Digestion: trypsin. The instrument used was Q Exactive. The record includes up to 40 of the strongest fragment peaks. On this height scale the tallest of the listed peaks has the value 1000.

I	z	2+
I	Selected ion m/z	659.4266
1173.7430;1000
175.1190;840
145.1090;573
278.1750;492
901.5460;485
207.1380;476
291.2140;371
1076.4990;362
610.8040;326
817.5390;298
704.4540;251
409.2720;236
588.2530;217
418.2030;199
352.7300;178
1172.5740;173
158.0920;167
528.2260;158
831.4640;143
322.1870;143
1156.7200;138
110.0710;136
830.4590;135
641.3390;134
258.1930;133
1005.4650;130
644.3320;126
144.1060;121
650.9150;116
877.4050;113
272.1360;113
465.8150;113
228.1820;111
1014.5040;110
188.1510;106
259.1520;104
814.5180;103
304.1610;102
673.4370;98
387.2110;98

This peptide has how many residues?
The peptide is 9 residues long.

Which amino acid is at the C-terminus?
That is arginine (R).

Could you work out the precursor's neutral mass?
Result 1316.839 Da; calc: (m/z − 1.00728) × 2.

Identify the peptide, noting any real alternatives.
[iTRAQ4plex]-K[iTRAQ4plex]SSIIIVNR (confidence 99%)

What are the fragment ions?
tag ion at 145.1090, y_1-NH3 at 158.0920, y_1 at 175.1190, y_2-NH3 at 272.1360, b_4^2 at 352.7300, b_5^2 at 409.2720, b_6^2 at 465.8150, p-NH3^2 at 650.9150, b_4 at 704.4540, y_7 at 814.5180, b_5 at 817.5390, y_8 at 901.5460